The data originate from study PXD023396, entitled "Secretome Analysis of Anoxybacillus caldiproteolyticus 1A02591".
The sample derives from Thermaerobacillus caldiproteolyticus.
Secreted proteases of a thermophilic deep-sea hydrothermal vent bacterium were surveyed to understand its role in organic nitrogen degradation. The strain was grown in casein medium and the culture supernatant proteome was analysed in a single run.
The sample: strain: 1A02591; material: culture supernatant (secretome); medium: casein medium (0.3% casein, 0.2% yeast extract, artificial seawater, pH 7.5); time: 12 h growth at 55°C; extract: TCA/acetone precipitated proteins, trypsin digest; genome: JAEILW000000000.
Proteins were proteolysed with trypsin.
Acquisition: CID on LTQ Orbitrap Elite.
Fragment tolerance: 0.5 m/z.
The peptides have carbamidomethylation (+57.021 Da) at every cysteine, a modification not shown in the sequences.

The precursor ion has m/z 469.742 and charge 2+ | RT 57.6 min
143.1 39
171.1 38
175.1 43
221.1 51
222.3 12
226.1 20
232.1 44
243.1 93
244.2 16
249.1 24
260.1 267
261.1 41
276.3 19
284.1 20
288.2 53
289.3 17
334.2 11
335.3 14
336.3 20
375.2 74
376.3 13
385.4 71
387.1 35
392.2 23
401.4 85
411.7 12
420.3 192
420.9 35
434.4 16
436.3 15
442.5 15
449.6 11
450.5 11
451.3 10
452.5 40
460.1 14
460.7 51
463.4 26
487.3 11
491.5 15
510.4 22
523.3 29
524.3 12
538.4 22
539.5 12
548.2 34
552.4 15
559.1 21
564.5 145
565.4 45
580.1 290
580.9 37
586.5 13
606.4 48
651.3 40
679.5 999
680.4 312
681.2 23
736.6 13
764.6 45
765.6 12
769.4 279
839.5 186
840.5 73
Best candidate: VCDYLIR (confidence 99%)
Mods: only the fixed ones
Chemical formula: C41H67N11O12S
Calculated monoisotopic mass: 937.4691 Da
Share of listed intensity explained: 63%
Cleavages seen: 6 of 6
Order not fixed by the main ion series: none
Ion assignments: y1 (175.1); a2 (232.1); b2-17 (243.1); b2 (260.1); y2 (288.2); b3 (375.2); b3 iso1 (376.3); y3 (401.4); y6^2 (420.3); precursor-18^2 (460.7); b4 (538.4); y4 (564.5); y4 iso1 (565.4); b5 (651.3); y5 (679.5); y5 iso1 (680.4); y6 (839.5); y6 iso1 (840.5)